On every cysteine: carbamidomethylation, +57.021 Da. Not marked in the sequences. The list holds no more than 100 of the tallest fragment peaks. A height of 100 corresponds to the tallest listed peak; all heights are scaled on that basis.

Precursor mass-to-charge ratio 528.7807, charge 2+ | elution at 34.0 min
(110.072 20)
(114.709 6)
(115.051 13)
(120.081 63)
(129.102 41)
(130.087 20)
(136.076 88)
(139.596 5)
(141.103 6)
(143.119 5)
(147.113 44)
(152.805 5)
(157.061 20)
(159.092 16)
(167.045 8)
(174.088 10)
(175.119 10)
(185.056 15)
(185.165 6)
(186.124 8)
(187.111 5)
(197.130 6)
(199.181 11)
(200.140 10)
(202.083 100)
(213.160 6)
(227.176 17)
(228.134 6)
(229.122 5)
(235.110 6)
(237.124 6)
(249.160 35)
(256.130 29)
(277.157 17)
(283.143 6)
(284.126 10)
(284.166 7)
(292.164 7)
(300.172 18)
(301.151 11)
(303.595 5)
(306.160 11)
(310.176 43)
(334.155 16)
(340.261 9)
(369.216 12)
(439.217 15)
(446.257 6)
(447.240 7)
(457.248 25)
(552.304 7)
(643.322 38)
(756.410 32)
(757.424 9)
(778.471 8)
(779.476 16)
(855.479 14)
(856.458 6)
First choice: SNVLWFYK
Chance of being right: 0.99
Theoretical neutral mass: 1055.5440 Da
Precursor mass error: +2.7 ppm
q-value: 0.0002
Order not fixed by the main ion series: S1-N2
Ions assigned:
120.081	Imm-F
129.102	y1-H2O
130.087	y1-NH3
136.076	Imm-Y
147.113	y1
159.092	Imm-W
174.088	a2
185.056	b2-NH3
185.165	int. VL-CO
202.083	b2
213.160	int. VL
283.143	b3-H2O
284.126	b3-NH3
292.164	y2-H2O
300.172	int. LW
301.151	b3
306.160	int. WF-CO
310.176	y2
334.155	int. WF
447.240	int. LWF
457.248	y3
643.322	y4
756.410	y5
855.479	y6

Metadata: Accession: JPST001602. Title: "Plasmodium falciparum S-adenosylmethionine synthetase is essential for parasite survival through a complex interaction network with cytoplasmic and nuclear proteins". Recorded for this sample: organism: Plasmodium falciparum; strain: NF54; extract: streptavidin pull-down of biotinylated proteins; method: nanoLC-MS/MS Orbitrap Exploris 480 DDA positive mode. Protease: trypsin. Fragmentation mode: HCD.